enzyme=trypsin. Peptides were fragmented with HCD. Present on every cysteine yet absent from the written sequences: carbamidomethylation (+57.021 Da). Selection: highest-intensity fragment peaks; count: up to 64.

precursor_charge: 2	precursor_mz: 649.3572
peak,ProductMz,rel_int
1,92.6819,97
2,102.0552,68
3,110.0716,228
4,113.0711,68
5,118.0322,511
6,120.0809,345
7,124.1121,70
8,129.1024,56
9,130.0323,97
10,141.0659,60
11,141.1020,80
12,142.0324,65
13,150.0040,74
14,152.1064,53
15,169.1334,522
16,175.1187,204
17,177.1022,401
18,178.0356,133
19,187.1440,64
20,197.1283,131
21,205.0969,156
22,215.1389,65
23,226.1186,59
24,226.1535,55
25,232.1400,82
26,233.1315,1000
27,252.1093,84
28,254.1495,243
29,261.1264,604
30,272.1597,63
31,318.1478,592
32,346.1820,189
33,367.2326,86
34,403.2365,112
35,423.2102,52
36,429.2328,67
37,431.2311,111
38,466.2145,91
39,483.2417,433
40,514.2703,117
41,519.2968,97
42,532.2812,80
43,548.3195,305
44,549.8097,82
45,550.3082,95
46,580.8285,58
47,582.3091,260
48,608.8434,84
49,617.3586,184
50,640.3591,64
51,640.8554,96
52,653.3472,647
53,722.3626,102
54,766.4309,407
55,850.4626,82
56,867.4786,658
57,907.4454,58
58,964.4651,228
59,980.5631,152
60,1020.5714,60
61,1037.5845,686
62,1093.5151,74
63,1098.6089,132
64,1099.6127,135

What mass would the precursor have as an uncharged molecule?
First m/z − 1.00728, then × 2: 1296.700 Da.

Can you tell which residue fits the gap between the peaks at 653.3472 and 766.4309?
A residue mass of 113.0841, that of leucine or isoleucine (L/I), matches the observed gap of 113.0837.

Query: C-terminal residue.
R = arginine.

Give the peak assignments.
| m/z | ion |
|---|---|
| 175.1187 | y1 |
| 232.1400 | y2 |
| 346.1820 | y3 |
| 483.2417 | y4 |
| 582.3091 | y5 |
| 653.3472 | y6 |
| 766.4309 | y7 |
| 867.4786 | y8 |
| 980.5631 | y9 |
| 1037.5845 | y10 |
| 519.2968 | y10²⁺ |
| 261.1264 | b2 |
| 318.1478 | b3 |
| 431.2311 | b4 |
| 532.2812 | b5 |
| 466.2145 | y4-NH3 |
| 197.1283 | b2-CH4SO |
| 254.1495 | b3-CH4SO |
| 367.2326 | b4-CH4SO |
| 514.2703 | b5-H2O |
| 233.1315 | a2 |
| 403.2365 | a4 |
| 617.3586 | precursor-CH4SO²⁺ |
| 187.1440 | internal-LT-CO |
| 215.1389 | internal-LT |
| 252.1093 | internal-HN |
| 272.1597 | internal-GLT |
| 110.0716 | Imm-H |

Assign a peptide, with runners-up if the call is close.
M(ox)IGLTIAVHNGR (very high, 99%)

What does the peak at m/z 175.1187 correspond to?
The peak at m/z 175.1187 is assigned to y1, which represents the last residue (R), charge 1+.

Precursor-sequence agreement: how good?
Calculation gives m/z 649.3559, hence an error of +2.0 ppm.

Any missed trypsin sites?
Missed cleavages: none.

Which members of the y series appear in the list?
y1, y2, y3, y4, y5, y6, y7, y8, y9 and y10.